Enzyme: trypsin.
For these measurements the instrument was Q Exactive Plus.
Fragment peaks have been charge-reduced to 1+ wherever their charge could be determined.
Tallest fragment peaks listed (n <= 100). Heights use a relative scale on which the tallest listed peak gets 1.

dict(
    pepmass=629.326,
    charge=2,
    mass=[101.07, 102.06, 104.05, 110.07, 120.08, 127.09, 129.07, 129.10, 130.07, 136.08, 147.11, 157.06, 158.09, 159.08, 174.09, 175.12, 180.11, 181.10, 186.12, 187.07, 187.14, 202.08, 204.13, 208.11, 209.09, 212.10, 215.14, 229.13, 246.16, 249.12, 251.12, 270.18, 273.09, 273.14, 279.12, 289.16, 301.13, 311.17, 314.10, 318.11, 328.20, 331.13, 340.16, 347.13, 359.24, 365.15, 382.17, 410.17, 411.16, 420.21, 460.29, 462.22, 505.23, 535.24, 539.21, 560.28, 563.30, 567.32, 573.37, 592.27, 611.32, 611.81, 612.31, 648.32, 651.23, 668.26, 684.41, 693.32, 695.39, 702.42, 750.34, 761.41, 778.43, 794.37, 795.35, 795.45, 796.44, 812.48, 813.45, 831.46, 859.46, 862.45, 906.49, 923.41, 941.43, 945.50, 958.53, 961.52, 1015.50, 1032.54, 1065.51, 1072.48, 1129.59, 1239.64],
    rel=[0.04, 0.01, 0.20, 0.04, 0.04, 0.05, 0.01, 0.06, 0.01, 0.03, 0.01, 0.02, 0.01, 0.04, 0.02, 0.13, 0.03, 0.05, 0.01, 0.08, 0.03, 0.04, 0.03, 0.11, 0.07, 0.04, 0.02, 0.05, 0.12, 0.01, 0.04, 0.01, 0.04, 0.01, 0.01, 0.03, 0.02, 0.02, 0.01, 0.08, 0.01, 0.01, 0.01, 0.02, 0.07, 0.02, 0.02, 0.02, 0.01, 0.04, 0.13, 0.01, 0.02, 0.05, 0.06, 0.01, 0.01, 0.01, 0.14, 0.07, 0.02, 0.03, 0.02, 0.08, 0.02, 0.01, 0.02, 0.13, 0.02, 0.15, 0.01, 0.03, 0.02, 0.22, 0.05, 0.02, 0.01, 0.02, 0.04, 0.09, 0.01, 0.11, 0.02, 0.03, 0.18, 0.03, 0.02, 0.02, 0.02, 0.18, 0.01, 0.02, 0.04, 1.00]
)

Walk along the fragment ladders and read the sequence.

The uncharged mass of the precursor at m/z 629.326 (2+) is 1256.637 Da.

y fragments, read from the C-terminus, starting with one water and one proton (19.018):
y1 175.12: +156.10 = R
y2 246.16: +71.04 = A
y3 359.24: +113.08 = L/I
y4 460.29: +101.05 = T
y5 573.37: +113.08 = L/I
y6 702.42: +129.05 = E
y7 831.46: +129.04 = E
y8 945.50: +114.04 = N
y9 1032.54: +87.04 = S
y10 1129.59: +97.05 = P
MH+ exceeds the last y ion by 128.05, corresponding to Q

The peptide comes out as QPSNEELTIAR, calculated mass 1256.636 Da. The masses do not tell L from I, so that choice is not read from the ladders.

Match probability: 0.99
Labelled peaks: 101.07 -> a1, 102.06 -> imm. E, 158.09 -> y1-NH3, 175.12 -> y1, 208.11 -> b2-H2O, 209.09 -> b2-NH3, 229.13 -> y2-NH3, 246.16 -> y2, 331.13 -> SNE internal, 359.24 -> y3, 410.17 -> b4-NH3, 460.29 -> y4, 539.21 -> b5-NH3, 573.37 -> y5, 668.26 -> b6-NH3, 684.41 -> y6-H2O, 702.42 -> y6, 813.45 -> y7-H2O, 831.46 -> y7, 945.50 -> y8, 1015.50 -> y9-NH3, 1032.54 -> y9, 1129.59 -> y10